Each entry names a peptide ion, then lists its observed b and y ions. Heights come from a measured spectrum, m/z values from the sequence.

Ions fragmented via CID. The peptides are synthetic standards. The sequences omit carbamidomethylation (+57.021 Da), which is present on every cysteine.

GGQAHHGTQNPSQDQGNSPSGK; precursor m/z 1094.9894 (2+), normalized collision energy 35
BEGIN PEAKS
314.146 / 20 [b4]
388.219 / 150 [y4]
451.205 / 60 [b5]
475.251 / 80 [y5]
588.264 / 200 [b6]
645.285 / 70 [b7]
646.315 / 200 [y7]
746.333 / 50 [b8]
774.374 / 270 [y8]
857.867 / 60 [b17++]
869.891 / 200 [y17++]
874.391 / 260 [b9]
889.401 / 180 [y9]
938.420 / 120 [y18++]
988.434 / 679 [b10]
1017.460 / 90 [y10]
1021.937 / 270 [b21++]
1085.487 / 120 [b11]
1201.544 / 549 [y12]
1300.578 / 110 [b13]
1315.587 / 200 [y13]
1415.605 / 999 [b14]
1443.646 / 20 [y14]
1543.663 / 90 [b15]
1544.694 / 130 [y15]
1601.715 / 480 [y16]
1714.728 / 150 [b17]
1738.774 / 230 [y17]
1801.760 / 100 [b18]
END PEAKS

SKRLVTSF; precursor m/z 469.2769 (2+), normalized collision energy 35
BEGIN PEAKS
166.086 / 460 [y1]
216.134 / 50 [b2]
243.163 / 30 [b4++]
253.118 / 579 [y2]
292.698 / 100 [b5++]
343.221 / 130 [b6++]
354.166 / 230 [y3]
372.235 / 120 [b3]
386.737 / 789 [b7++]
425.761 / 70 [y7++]
453.234 / 70 [y4]
485.319 / 90 [b4]
566.318 / 40 [y5]
584.388 / 999 [b5]
685.436 / 270 [b6]
722.420 / 230 [y6]
772.468 / 280 [b7]
END PEAKS

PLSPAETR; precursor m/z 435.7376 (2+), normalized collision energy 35
BEGIN PEAKS
211.144 / 330 [b2]
238.627 / 10 [y4++]
276.167 / 160 [y2]
287.153 / 20 [y5++]
298.176 / 320 [b3]
330.669 / 60 [y6++]
405.209 / 20 [y3]
476.246 / 20 [y4]
573.299 / 470 [y5]
595.309 / 90 [b6]
660.331 / 999 [y6]
773.415 / 60 [y7]
END PEAKS

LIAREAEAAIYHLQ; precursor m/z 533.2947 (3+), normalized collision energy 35
BEGIN PEAKS
199.113 / 80 [y3++]
227.175 / 70 [b2]
260.160 / 40 [y2]
298.213 / 10 [b3]
327.700 / 30 [b6++]
337.187 / 140 [y5++]
372.706 / 120 [y6++]
392.222 / 100 [b7++]
397.219 / 120 [y3]
408.224 / 100 [y7++]
427.740 / 310 [b8++]
454.314 / 80 [b4]
463.259 / 959 [b9++]
472.745 / 30 [y8++]
508.264 / 60 [y9++]
519.801 / 649 [b10++]
560.283 / 929 [y4]
572.785 / 40 [y10++]
583.356 / 10 [b5]
601.332 / 100 [b11++]
650.836 / 10 [y11++]
654.393 / 40 [b6]
669.862 / 250 [b12++]
673.367 / 539 [y5]
686.354 / 999 [y12++]
726.404 / 420 [b13++]
742.896 / 80 [y13++]
744.404 / 230 [y6]
783.436 / 100 [b7]
815.441 / 90 [y7]
854.473 / 130 [b8]
925.510 / 330 [b9]
1038.594 / 20 [b10]
END PEAKS

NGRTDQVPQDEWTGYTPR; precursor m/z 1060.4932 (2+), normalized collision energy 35
BEGIN PEAKS
328.173 / 10 [b3]
373.219 / 20 [y3]
429.220 / 20 [b4]
544.247 / 539 [b5]
556.260 / 30 [b10++]
593.304 / 20 [y5]
620.781 / 20 [b11++]
626.783 / 20 [y10++]
672.306 / 140 [b6]
675.310 / 10 [y11++]
694.352 / 50 [y6]
713.821 / 20 [b12++]
764.345 / 20 [b13++]
771.374 / 150 [b7]
788.873 / 20 [y13++]
792.856 / 20 [b14++]
868.427 / 10 [b8]
874.387 / 30 [b15++]
880.431 / 210 [y7]
896.910 / 40 [y15++]
973.437 / 10 [b17++]
974.961 / 80 [y16++]
996.486 / 380 [b9]
1003.472 / 30 [y17++]
1009.474 / 999 [y8]
1111.513 / 849 [b10]
1124.501 / 60 [y9]
1240.555 / 100 [b11]
1252.559 / 20 [y10]
1349.612 / 519 [y11]
1426.635 / 20 [b12]
1448.680 / 70 [y12]
1576.739 / 340 [y13]
1691.766 / 30 [y14]
1747.767 / 20 [b15]
1792.814 / 20 [y15]
1848.815 / 30 [b16]
END PEAKS